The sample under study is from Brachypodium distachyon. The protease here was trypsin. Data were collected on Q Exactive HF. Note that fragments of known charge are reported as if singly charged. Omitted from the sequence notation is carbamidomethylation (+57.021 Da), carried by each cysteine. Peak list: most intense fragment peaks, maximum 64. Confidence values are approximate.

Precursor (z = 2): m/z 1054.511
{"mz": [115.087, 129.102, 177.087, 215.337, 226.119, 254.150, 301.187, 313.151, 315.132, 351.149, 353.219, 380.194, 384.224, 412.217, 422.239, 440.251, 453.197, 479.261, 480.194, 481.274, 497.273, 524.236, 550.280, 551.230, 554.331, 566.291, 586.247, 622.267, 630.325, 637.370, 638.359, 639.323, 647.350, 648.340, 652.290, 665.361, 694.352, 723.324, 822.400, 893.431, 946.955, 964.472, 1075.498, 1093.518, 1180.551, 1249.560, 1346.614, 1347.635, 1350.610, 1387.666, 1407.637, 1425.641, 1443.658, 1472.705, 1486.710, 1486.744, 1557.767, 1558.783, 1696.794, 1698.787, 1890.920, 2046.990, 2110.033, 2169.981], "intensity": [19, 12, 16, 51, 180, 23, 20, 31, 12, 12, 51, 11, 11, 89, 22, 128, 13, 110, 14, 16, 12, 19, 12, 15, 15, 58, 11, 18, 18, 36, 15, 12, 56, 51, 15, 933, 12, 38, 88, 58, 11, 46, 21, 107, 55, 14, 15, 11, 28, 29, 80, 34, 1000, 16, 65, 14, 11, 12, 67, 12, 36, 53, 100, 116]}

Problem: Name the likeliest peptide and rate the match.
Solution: VSPQPGVPPEEAGAAVAAESSTG
Posterior probability: 0.99

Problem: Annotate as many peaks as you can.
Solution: 177.09 [y2] | 351.15 [y4] | 480.19 [y5] | 551.23 [y6] | 622.27 [y7] | 1249.56 [y14] | 1346.61 [y15] | 1443.66 [y16] | 1696.79 [y19] | 412.22 [b4] | 566.29 [b6] | 665.36 [b7] | 1387.67 [b15] | 1486.74 [b16] | 1557.77 [b17] | 1425.64 [y16-H2O] | 647.35 [b7-H2O] | 648.34 [b7-NH3] | 384.22 [a4] | 637.37 [a7] | 226.12 [PQ internal] | 254.15 [PGV internal] | 313.15 [SPQ internal] | 380.19 [PQPG internal] | 453.20 [PPEE internal] | 479.26 [PQPGV internal] | 524.24 [PPEEA internal] | 1558.78 [b17 iso1]